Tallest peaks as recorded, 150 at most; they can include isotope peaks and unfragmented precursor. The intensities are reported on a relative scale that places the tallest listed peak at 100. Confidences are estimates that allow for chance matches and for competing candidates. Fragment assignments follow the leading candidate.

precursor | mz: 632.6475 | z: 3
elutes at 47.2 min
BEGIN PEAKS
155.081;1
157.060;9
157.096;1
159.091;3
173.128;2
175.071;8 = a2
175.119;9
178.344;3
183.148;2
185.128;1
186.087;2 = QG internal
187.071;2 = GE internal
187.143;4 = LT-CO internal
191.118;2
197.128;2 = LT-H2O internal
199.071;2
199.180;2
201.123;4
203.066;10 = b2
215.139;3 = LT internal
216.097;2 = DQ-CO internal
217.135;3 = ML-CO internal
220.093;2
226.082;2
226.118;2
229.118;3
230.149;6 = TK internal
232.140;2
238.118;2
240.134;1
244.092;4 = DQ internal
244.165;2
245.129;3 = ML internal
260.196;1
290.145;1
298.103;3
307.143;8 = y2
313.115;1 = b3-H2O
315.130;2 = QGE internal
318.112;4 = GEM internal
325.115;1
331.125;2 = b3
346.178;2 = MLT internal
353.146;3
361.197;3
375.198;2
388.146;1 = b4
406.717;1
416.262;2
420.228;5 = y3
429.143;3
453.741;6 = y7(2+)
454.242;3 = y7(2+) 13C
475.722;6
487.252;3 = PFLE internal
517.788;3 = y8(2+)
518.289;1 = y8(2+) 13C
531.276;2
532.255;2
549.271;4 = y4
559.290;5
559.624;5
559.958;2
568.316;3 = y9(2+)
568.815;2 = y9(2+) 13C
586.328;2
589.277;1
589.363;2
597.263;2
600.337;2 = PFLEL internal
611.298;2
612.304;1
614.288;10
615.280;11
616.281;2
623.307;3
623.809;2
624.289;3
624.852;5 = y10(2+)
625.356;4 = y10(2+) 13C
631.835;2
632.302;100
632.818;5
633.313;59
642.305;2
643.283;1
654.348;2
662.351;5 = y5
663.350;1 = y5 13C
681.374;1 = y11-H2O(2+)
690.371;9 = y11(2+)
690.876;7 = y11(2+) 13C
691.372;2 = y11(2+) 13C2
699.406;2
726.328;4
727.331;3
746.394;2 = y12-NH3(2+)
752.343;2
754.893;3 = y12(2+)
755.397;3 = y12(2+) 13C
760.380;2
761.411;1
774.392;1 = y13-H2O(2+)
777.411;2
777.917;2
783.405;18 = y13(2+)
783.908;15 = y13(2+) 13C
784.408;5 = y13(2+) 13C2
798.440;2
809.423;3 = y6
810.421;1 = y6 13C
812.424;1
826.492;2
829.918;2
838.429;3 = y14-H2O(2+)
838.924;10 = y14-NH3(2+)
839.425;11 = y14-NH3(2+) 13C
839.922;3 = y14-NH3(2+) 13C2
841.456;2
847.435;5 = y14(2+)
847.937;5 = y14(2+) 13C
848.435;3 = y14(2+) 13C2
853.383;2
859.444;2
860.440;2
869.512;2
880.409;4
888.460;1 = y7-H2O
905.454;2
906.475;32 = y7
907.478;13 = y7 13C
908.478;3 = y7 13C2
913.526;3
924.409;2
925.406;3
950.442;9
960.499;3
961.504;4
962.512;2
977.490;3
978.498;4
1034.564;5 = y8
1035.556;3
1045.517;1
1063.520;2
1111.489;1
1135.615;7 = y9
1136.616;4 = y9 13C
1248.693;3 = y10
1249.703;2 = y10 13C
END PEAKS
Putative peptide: SDQGEMLTKPFLELC(cam)K
Estimated confidence: very high
Calculated mass: 1894.9169 Da
Precursor mass error: +2.0 ppm
Explained intensity: 43%
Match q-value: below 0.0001
Protein: Glycolipid transfer protein 1 (GLTP1, O22797)
Residues: 18-33
Precursor neutral mass: 1894.921 Da
Order taken from the database: S1-D2, C15-K16

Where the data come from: Taxonomy: Arabidopsis thaliana. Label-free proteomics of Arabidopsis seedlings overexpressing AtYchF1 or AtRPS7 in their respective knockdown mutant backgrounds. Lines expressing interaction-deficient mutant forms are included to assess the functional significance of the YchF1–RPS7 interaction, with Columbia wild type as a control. Experimental condition: material: whole seedlings; time: 11 days old. enzyme=trypsin. Precursors were fragmented using HCD; instrument: Orbitrap Fusion Lumos.